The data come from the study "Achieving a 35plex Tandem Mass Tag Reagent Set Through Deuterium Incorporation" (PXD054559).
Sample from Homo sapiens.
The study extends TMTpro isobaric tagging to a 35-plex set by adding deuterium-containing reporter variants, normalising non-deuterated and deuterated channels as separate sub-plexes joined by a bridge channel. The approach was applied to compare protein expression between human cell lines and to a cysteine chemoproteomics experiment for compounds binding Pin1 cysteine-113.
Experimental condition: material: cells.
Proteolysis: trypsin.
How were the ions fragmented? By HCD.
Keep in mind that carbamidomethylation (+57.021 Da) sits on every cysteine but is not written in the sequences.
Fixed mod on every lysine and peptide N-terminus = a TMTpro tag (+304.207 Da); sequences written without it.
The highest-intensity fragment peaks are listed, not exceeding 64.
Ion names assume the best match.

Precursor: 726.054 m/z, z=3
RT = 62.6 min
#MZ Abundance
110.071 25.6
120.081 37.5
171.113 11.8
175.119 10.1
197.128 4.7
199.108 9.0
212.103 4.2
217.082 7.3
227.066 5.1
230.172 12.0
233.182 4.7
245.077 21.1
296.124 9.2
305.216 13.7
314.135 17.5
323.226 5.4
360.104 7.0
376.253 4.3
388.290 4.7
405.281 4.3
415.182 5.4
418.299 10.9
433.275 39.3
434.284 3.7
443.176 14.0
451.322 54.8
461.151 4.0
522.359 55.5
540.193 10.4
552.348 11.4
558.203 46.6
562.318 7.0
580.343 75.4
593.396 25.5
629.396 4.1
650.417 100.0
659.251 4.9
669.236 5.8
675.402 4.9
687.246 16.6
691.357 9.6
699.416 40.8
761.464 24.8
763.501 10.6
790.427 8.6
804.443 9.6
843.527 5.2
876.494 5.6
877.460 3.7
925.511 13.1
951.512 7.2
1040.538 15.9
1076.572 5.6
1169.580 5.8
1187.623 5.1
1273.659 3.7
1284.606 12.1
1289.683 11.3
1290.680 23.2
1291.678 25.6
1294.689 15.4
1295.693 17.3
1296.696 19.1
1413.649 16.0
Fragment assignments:
  451.32 y1
  522.36 y2
  593.40 y3
  650.42 y4
  763.50 y5
  433.28 b1
  580.34 b2
  925.51 b5
  1040.54 b6
  1169.58 b7
  1284.61 b8
  1413.65 b9
  405.28 a1
  552.35 a2
  699.42 a3
  171.11 internal-IG
  199.11 internal-PT
  217.08 internal-TD
  227.07 internal-DE-H2O
  245.08 internal-DE
  296.12 internal-PTD-H2O
  314.14 internal-PTD
  360.10 internal-DED
  415.18 internal-DEIG
  443.18 internal-PTDE
  461.15 internal-TDED
  558.20 internal-PTDED
  687.25 internal-PTDEDE
  120.08 immonium F
  305.22 whole tag
Leading candidate: QFFPTDEDEIGAAK
P(correct): 99%
Elemental formula: C86[13C]14H152N18[15N]4O31
Calculated monoisotopic mass: 2175.1345 Da
Intensity explained: 68%
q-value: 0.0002
Organism: Homo sapiens
Residues the ladder does not order: F3-T5